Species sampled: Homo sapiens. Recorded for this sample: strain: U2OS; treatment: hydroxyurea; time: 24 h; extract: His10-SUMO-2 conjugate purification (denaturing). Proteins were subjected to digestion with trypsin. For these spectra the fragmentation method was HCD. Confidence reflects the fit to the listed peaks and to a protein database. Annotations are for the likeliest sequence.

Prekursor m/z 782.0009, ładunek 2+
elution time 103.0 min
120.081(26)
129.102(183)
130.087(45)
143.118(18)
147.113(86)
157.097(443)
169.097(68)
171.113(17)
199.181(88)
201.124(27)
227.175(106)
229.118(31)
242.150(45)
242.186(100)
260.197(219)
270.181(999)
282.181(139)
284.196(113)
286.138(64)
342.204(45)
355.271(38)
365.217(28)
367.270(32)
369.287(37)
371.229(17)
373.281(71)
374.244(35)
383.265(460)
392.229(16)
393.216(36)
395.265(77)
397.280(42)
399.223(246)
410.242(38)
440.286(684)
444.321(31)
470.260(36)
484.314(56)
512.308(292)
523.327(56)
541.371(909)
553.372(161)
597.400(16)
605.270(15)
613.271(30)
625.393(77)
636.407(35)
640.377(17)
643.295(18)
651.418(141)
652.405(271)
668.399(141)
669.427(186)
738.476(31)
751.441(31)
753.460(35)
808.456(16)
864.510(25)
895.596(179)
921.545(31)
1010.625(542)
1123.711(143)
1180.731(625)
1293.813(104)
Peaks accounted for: 129.10 a1; 130.09 y1-NH3; 143.12 int. LG-CO; 147.11 y1; 157.10 b1; 169.10 int. PA; 171.11 int. LG; 199.18 int. LL-CO; 201.12 int. ID-CO; 227.18 int. LL; 229.12 int. ID; 242.15 int. LQ; 242.19 a2; 260.20 y2; 270.18 b2; 282.18 int. PAI; 284.20 int. LLG; 286.14 int. GID; 342.20 int. IDI; 355.27 a3; 373.28 y3; 383.27 b3; 395.27 int. PAII; 397.28 int. LLGI; 399.22 int. LGID; 410.24 int. LQPA; 440.29 b4; 444.32 y4; 470.26 int. DILQ; 541.37 y5; 553.37 b5; 652.41 y6-NH3; 668.40 b6; 669.43 y6; 895.60 y8; 1010.63 y9; 1123.71 y10; 1180.73 y11; 1293.81 y12
Match: (+43.01)-LLLGIDILQPAIIK, 99%
Theoretical neutral mass: 1561.9807 Da | Error: +4.2 ppm | Matched intensity: 87% | Backbone bonds with an ion: 12 of 13 | Protein: Fanconi anemia group D2 protein (FANCD2, Q9BXW9) | Location: 138-151 | Taxon: Homo sapiens | Observed mass: 1561.987 Da